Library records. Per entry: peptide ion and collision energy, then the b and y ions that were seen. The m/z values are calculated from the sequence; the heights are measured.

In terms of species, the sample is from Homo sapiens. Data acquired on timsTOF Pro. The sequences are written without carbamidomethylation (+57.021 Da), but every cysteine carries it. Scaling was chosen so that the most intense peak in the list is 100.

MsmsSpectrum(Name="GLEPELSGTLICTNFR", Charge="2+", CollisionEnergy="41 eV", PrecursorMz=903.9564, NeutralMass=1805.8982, mz=[397.2082, 436.2303, 537.2780, 697.3086, 726.3668, 810.3927, 1168.5779, 1485.7253], intensity=[100, 58, 56, 65, 70, 26, 89, 8], ion=["b4", "y3", "y4", "y5", "b7", "y6", "y10", "b14"])

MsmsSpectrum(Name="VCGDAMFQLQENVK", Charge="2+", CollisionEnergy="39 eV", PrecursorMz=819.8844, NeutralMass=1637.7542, mz=[260.1064, 360.2242, 432.1548, 489.2667, 503.1919, 617.3253, 634.2324, 730.4094, 781.3008, 858.4680, 909.3593, 1005.5364, 1022.4434, 1136.5769, 1207.6140, 1379.6624], intensity=[37, 52, 99, 74, 52, 100, 43, 67, 64, 53, 56, 61, 39, 41, 35, 35], ion=["b2", "y3", "b4", "y4", "b5", "y5", "b6", "y6", "b7", "y7", "b8", "y8", "b9", "y9", "y10", "y12"])

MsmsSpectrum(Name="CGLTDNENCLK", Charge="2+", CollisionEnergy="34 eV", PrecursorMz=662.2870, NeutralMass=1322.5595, mz=[331.1435, 534.2704, 661.2610, 663.3130, 777.3560, 892.3829, 993.4306, 1106.5146, 1163.5361], intensity=[93, 66, 74, 92, 57, 57, 100, 50, 72], ion=["b3", "y4", "b6", "y5", "y6", "y7", "y8", "y9", "y10"])

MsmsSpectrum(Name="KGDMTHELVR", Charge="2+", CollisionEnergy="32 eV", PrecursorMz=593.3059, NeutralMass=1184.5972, mz=[301.1506, 387.2714, 516.3140, 653.3729, 754.4206, 885.4611, 1000.4880, 1011.4928, 1057.5095], intensity=[47, 48, 50, 60, 100, 50, 64, 54, 35], ion=["b3", "y3", "y4", "y5", "y6", "y7", "y8", "b9", "y9"])

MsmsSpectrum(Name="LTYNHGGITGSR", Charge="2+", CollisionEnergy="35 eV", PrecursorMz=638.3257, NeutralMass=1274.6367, mz=[262.1510, 319.1725, 378.2024, 420.2201, 492.2453, 533.3042, 590.3256, 629.3042, 647.3471, 686.3256, 743.3471, 784.4060, 856.4312, 898.4490, 957.4789, 1014.5003, 1061.5123, 1101.5323, 1162.5599], intensity=[11, 51, 13, 27, 23, 25, 51, 33, 100, 10, 8, 50, 9, 33, 13, 2, 26, 14, 19], ion=["y2", "y3", "b3", "y4", "b4", "y5", "y6", "b5", "y7", "b6", "b7", "y8", "b8", "y9", "b9", "b10", "y10", "b11", "y11"])

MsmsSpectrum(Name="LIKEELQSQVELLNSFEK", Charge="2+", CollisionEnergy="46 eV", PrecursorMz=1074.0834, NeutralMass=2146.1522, mz=[613.3555, 624.2988, 726.4396, 737.3828, 854.4982, 941.5302, 1069.5887, 1078.5779, 1293.6685, 1297.6998], intensity=[57, 55, 30, 64, 56, 70, 100, 88, 21, 50], ion=["b5", "y5", "b6", "y6", "b7", "b8", "b9", "y9", "y11", "b11"])

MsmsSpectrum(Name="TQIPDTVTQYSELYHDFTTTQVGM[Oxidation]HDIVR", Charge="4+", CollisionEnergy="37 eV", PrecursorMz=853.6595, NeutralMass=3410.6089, mz=[230.1135, 343.1976, 387.2714, 687.3457, 843.4141, 856.4411, 886.9229, 888.9256, 942.4825, 1070.4971, 1133.0338, 1214.5656, 1272.6365, 1278.5948, 1329.1187, 1486.6902], intensity=[100, 32, 48, 36, 43, 43, 60, 70, 48, 32, 66, 23, 21, 67, 49, 53], ion=["b2", "b3", "y3", "y12^2", "y7", "b8", "y15^2", "b15^2", "y8", "b18^2", "y19^2", "y20^2", "y11", "y21^2", "y22^2", "y25^2"])

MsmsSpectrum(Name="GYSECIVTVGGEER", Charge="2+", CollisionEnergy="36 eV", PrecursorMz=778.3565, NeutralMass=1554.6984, mz=[490.2256, 547.2471, 646.3155, 710.2814, 747.3632, 809.3498, 846.4316, 959.5156, 1335.6208], intensity=[90, 87, 57, 22, 100, 76, 86, 82, 88], ion=["y4", "y5", "y6", "b6", "y7", "b7", "y8", "y9", "y12"])